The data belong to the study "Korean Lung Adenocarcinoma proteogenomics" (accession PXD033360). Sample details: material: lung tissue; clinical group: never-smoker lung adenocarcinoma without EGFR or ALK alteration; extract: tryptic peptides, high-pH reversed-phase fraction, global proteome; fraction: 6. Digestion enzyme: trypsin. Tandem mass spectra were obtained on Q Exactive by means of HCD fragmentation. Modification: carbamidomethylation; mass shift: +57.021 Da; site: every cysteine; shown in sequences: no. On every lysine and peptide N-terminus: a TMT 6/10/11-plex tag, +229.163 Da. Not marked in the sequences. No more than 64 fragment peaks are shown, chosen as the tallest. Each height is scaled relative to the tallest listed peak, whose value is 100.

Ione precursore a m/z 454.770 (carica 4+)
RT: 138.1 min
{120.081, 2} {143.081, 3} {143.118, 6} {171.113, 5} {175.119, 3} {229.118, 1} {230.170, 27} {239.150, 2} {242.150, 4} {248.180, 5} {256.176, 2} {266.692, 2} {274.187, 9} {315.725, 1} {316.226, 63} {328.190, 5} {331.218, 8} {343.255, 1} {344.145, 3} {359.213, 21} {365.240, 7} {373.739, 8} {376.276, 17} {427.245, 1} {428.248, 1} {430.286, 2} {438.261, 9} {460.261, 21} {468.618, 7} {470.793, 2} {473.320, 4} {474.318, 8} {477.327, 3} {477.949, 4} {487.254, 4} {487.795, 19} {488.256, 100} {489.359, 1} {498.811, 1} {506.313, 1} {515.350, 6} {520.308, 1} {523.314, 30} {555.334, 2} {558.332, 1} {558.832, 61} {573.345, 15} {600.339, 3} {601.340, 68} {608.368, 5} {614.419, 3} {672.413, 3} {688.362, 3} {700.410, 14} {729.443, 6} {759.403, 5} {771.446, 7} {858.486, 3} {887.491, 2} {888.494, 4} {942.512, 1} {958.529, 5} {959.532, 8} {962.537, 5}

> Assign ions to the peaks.
| m/z | ion |
|---|---|
| 143.081 | internal-AA |
| 143.118 | internal-VA-CO |
| 171.113 | internal-VA |
| 229.118 | internal-VE |
| 230.170 | cleaved tag |
| 242.150 | internal-VAA |
| 256.176 | internal-VR |
| 266.692 | y2²⁺ |
| 316.226 | y3²⁺ |
| 331.218 | a1 |
| 344.145 | internal-VED |
| 359.213 | b1 |
| 373.739 | y4²⁺ |
| 376.276 | y1 |
| 438.261 | y5²⁺ |
| 460.261 | a2 |
| 487.795 | y6²⁺ |
| 488.256 | b2 |
| 515.350 | y2-NH3 |
| 523.314 | y7²⁺ |
| 558.832 | y8²⁺ |
| 573.345 | a3 |
| 601.340 | b3 |
| 608.368 | y9²⁺ |
| 614.419 | y3-NH3 |
| 672.413 | a4 |
| 700.410 | b4 |
| 771.446 | b5 |
| 858.486 | y5-NH3 |

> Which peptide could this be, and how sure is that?
1. EELVAAVEDVRK	0.99

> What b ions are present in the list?
b1, b2, b3, b4 and b5.